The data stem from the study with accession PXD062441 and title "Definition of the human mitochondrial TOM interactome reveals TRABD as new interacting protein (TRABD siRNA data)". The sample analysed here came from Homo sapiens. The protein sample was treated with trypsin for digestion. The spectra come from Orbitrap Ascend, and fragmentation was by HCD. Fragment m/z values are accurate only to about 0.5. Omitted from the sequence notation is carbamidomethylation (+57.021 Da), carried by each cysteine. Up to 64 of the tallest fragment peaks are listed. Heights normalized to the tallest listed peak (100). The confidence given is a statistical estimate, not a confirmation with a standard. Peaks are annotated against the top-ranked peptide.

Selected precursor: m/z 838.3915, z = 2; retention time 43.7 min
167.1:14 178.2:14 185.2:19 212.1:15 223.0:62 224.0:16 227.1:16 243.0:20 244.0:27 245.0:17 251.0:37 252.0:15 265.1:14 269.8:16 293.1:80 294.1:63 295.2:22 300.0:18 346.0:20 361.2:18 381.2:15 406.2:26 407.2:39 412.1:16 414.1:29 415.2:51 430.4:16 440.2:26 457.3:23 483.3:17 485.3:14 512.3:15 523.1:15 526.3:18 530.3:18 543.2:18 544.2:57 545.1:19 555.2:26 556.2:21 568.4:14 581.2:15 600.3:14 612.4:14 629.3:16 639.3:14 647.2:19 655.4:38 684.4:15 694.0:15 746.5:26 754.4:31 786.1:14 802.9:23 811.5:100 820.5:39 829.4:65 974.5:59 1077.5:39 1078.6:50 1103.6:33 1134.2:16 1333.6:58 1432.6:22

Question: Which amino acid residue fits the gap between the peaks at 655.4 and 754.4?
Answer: It works out to 99.0, which fits valine (V) (residue mass 99.1).

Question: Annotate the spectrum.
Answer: y1-H2O = 167.1, y1 = 185.2, b2-NH3 = 227.1, b2 = 244.0, y8 2+ = 406.2, y4 or b4-H2O = 440.2, b5-H2O = 555.2, y5 = 568.4, y6 = 655.4, b6-H2O = 684.4, y7 = 754.4, y8 = 811.5, prec-H2O 2+ = 829.4, y9 = 974.5, y10 = 1103.6, y12 = 1333.6, y13 = 1432.6

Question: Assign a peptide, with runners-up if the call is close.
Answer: QDVDDEYGVSQALAR(+10) (very strong)

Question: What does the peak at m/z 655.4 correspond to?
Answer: m/z 655.4, ion y6, the last 6 residues (SQALAR), charge 1+.

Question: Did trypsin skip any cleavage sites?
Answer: Zero.